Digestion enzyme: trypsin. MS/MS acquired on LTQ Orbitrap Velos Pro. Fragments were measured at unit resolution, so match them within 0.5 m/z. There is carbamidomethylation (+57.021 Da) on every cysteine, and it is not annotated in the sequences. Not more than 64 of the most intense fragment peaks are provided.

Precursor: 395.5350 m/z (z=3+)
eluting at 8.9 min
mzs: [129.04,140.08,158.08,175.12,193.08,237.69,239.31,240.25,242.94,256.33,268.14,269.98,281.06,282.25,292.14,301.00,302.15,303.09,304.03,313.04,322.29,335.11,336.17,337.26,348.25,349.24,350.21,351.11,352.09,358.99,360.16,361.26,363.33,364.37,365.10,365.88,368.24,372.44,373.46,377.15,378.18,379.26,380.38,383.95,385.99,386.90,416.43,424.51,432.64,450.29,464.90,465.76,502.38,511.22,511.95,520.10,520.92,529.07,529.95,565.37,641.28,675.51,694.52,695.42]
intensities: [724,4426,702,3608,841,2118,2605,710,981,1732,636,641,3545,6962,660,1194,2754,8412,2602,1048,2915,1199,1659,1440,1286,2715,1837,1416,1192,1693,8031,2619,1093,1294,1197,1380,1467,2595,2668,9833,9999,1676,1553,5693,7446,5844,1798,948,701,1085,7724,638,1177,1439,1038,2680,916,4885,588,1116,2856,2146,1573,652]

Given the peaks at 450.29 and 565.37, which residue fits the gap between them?
For a gap of 115.08, the match is aspartate (D), with residue mass 115.03.

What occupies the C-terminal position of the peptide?
Lysine, i.e. K.

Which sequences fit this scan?
1. KKPHEDESSK | 0.99

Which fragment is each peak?
336.17	b3-H2O
368.24	b6++
416.43	y7++
432.64	b7++
450.29	y4
464.90	y8++
529.07	y9++
565.37	y5